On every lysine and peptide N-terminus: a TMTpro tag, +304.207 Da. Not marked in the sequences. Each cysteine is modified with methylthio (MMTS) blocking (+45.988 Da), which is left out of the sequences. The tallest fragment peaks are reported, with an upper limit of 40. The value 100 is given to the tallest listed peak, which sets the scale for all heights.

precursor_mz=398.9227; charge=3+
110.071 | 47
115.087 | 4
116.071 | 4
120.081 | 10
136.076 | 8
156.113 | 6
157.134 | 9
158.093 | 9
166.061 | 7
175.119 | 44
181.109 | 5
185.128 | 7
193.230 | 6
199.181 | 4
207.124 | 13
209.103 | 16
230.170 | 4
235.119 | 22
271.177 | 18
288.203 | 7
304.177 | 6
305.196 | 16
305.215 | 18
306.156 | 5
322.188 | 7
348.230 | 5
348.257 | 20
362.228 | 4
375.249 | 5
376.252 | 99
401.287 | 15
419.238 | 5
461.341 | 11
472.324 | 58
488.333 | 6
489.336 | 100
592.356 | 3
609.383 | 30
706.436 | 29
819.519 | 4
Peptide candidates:
1) ALPHAILR - secure
Modified residues: only the fixed ones
Monoisotopic mass: 1193.7569 Da
Mass error: -8.9 ppm
Intensity explained: 89%
Bond coverage: 7 of 7
Stretches of unproven order: none
Interpreted peaks: {"immonium H": 110.07, "AI-CO internal": 157.13, "y1-NH3": 158.09, "y1": 175.12, "HA-CO internal": 181.11, "AI internal": 185.13, "PH-CO internal": 207.12, "HA internal": 209.10, "PH internal": 235.12, "y2-NH3": 271.18, "y2": 288.20, "y5++": 305.20, "whole tag": 305.22, "PHA internal": 306.16, "HAI internal": 322.19, "a1": 348.26, "b4++": 362.23, "b1": 376.25, "y3": 401.29, "LPHA internal": 419.24, "a2": 461.34, "y4": 472.32, "b2": 489.34, "y5-NH3": 592.36, "y5": 609.38, "y6": 706.44, "y7": 819.52}

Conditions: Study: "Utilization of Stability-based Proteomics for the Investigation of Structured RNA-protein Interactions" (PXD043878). Taxon: Homo sapiens. The sample: strain: LNCaP; material: nuclear lysate. Proteins were digested with trypsin. The peptide ions were fragmented by HCD; the mass spectrometer was Orbitrap Exploris 480.